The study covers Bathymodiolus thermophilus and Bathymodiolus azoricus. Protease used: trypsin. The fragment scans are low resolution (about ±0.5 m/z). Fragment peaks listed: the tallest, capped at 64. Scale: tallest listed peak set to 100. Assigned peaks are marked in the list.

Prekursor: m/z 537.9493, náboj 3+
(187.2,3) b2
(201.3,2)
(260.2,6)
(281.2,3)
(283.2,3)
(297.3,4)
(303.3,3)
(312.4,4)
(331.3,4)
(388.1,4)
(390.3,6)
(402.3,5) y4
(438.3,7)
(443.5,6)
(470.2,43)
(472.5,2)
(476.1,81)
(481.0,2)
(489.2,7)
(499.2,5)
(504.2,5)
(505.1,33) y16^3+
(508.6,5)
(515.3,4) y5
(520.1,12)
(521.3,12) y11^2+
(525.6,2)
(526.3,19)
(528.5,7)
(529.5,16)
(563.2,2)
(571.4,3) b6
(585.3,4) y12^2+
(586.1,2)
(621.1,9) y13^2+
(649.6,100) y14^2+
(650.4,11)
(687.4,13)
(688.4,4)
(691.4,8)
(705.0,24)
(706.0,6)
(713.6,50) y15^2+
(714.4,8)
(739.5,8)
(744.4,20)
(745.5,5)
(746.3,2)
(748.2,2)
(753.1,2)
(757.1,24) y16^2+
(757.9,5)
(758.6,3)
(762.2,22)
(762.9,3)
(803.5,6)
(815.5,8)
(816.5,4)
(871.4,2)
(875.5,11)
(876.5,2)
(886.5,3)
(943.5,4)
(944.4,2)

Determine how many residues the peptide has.
It contains 17 residues.

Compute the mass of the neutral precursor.
The value is 1610.826 Da, the product of (m/z − 1.00728) and 3.

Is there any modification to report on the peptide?
The answer is no.

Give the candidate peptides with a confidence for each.
VSQGAKPGEGGELPGTK (prob. 99%)

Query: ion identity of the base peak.
m/z 649.6 represents y14^2+, namely the last 14 residues (GAKPGEGGELPGTK), charge 2+.

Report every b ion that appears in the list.
b2 and b6.